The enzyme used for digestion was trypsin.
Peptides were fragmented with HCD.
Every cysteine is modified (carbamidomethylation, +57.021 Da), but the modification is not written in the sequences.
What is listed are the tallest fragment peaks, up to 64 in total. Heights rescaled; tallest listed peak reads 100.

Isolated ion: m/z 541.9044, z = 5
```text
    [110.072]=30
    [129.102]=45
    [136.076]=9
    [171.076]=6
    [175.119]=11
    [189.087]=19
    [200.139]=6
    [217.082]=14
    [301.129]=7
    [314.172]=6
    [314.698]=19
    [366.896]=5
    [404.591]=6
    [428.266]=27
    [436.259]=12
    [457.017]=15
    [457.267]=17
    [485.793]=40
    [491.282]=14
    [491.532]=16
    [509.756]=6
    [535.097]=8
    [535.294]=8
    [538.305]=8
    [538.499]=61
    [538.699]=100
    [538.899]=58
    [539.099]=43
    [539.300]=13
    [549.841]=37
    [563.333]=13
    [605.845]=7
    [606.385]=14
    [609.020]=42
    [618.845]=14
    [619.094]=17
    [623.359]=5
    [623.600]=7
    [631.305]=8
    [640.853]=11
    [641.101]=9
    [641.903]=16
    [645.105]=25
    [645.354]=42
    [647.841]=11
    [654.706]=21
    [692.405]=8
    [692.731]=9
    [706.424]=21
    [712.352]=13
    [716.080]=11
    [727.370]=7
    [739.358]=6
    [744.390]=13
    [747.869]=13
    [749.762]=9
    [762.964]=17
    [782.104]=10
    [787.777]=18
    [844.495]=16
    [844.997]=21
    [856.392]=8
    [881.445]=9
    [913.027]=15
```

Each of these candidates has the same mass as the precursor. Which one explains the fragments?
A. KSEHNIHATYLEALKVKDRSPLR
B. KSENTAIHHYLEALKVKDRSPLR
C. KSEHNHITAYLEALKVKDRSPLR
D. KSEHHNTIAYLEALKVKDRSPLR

B

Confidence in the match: 0.99
Labelled peaks:
110.072: immonium H
136.076: immonium Y
175.119: y1
189.087: SE-28 internal
217.082: SE internal
301.129: HY internal
314.172: LEA internal
314.698: y5^2
366.896: y9^3
404.591: y10^3
428.266: y11^3
436.259: y7^2
485.793: y8^2
509.756: b9^2
538.305: precursor-18^5
538.499: precursor-17^5
538.699: precursor-17^5 M+1
538.899: precursor-17^5 M+2
539.099: precursor-17^5 M+3
549.841: y9^2
563.333: y14^3
606.385: y10^2
609.020: y15^3
631.305: b6
641.903: y11^2
654.706: y16^3
692.405: y17^3
706.424: y12^2
712.352: b12^2
716.080: y18^3
727.370: b7-17
739.358: b13-17^2
744.390: b7
747.869: b13^2
749.762: y19^3
762.964: y13^2
787.777: y20^3
844.495: y14^2
844.997: y14^2 M+1
881.445: b8
913.027: y15^2